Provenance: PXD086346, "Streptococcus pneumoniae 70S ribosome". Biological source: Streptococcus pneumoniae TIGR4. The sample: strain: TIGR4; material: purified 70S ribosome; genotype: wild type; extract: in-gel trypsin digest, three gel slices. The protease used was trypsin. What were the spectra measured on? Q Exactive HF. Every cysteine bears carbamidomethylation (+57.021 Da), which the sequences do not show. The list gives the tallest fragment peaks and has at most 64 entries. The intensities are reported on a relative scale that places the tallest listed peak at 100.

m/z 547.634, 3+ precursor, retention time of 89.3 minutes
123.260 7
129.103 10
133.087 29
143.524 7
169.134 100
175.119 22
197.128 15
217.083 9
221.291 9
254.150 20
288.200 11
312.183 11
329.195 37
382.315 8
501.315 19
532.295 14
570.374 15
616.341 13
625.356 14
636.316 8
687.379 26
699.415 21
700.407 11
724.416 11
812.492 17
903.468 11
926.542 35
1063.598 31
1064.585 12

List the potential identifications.
TPLLEALSEADNVLR
Assignment confidence: 99%

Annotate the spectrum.
y6 687.379
y1 175.119
y4 501.315
b6 625.356
y5 616.341
y2 288.200

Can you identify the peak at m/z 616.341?
The ion y5 gives the peak at m/z 616.341; it corresponds to the last 5 residues (DNVLR), charge 1+.

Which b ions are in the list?
b6.